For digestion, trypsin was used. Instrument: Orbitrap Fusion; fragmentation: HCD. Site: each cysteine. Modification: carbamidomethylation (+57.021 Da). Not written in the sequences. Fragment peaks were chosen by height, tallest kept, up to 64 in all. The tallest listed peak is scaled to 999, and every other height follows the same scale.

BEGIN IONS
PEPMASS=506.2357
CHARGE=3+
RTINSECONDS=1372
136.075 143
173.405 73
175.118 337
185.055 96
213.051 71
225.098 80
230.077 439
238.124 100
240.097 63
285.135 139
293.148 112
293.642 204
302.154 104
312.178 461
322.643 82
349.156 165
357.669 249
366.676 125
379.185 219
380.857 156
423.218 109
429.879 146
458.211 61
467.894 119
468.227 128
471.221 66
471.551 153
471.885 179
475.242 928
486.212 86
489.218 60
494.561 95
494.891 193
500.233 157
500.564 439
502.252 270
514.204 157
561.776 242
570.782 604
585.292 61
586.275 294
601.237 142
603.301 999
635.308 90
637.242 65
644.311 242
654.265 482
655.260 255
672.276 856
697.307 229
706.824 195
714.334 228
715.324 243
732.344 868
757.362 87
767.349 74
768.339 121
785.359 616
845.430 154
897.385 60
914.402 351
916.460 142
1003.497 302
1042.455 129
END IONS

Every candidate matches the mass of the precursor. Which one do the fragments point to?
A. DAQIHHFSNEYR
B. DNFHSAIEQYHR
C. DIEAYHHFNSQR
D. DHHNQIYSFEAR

B fits best. Per candidate, the matched b and y ions number 1 for A, 22 for B, 1 for C and 1 for D.

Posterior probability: 99%
Fragment matches: {"Y immonium": 136.075, "y1": 175.118, "b2-NH3": 213.051, "HS internal": 225.098, "b2": 230.077, "y3++": 238.124, "FH internal": 285.135, "y4-NH3++": 293.642, "y4++": 302.154, "y2": 312.178, "y5-H2O++": 357.669, "y5++": 366.676, "y9+++": 380.857, "y6++": 423.218, "y10+++": 429.879, "y3-NH3": 458.211, "y11+++": 467.894, "y11+++ iso1": 468.227, "y3": 475.242, "a4": 486.212, "precursor-H2O+++": 500.233, "precursor-NH3+++": 500.564, "y8++": 502.252, "b4": 514.204, "y9-H2O++": 561.776, "y9++": 570.782, "y4-H2O": 585.292, "y4-NH3": 586.275, "b5": 601.237, "y4": 603.301, "y10-H2O++": 635.308, "y10++": 644.311, "b6-H2O": 654.265, "b6": 672.276, "y5-H2O": 714.334, "y5-NH3": 715.324, "y5": 732.344, "a7": 757.362, "b7-H2O": 767.349, "b7-NH3": 768.339, "b7": 785.359, "y6": 845.430, "b8": 914.402, "y7": 916.460, "y8": 1003.497, "b9": 1042.455}